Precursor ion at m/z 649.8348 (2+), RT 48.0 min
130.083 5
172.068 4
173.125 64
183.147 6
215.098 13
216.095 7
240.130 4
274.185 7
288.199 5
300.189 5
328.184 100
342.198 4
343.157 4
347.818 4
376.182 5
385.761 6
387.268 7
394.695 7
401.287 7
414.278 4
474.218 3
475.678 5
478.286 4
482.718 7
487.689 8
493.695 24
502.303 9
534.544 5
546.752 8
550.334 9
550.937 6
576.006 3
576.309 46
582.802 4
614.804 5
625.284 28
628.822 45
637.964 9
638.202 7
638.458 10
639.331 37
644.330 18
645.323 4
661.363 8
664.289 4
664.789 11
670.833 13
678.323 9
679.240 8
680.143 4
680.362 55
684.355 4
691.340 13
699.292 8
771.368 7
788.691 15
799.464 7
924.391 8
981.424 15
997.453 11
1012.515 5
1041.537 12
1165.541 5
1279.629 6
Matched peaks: 274.185 is y2+; 387.268 is y3+; 550.334 is y4+; 1041.537 is y8+; 474.218 is b4+; 661.363 is y5-NH3+; 576.309 is y9-H2O++; 240.130 is b2-H2O+
Plausible peptides:
* EKTDFQYIVR [0.90]
Modifications: none | Molecular formula: C59H91N15O18 | Error: -8.9 ppm | Source protein: Small ribosomal subunit protein uS13 (rps13, A0A1N5VTS0) | Residues: 6-15

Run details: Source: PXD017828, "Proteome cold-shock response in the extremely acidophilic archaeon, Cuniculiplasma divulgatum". Sample from Cuniculiplasma divulgatum. Proteins were proteolysed with trypsin.